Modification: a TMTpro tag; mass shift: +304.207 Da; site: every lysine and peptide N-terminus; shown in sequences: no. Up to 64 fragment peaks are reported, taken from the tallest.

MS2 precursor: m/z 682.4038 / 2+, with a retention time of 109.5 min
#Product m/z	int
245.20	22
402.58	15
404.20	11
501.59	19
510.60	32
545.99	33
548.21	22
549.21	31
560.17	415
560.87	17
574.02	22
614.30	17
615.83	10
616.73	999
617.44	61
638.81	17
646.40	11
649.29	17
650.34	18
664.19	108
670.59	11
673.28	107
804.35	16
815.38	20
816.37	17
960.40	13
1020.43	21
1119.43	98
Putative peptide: VTEGLTDVIL
Confidence in the match: 98%
PTMs: only the fixed ones; Formula: C55[13C]7H107N11[15N]2O20; Monoisotopic mass: 1362.7931 Da; Bonds covered: 4 of 9; Protein match: Heterogeneous nuclear ribonucleoprotein Q (SYNCRIP, O60506); Location: 266-275; Protein's organism: Homo sapiens; Order not shown by the fragments: T2-L5, T6-D7
Peak identities: y2 at 245.20 | y5 at 560.17 | b1 at 404.20 | b5 at 804.35 | b7 at 1020.43 | b8 at 1119.43 | y6 or b4-H2O at 673.28

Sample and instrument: The origin of the sample is Homo sapiens. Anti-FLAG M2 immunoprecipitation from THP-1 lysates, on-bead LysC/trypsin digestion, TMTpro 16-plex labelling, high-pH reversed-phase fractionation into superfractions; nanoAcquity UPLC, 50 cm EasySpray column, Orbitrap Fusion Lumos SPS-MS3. Sample details: strain: THP-1; material: cells, anti-FLAG immunoprecipitate; treatment: anti-FLAG pull-down; mixed bait: parental, FLAG-KANSL2, FLAG-KANSL3, FLAG-KAT8. Digestion: trypsin. Spectra from Orbitrap Fusion Lumos, fragmentation method CID. Fragment tolerance: 0.5 m/z.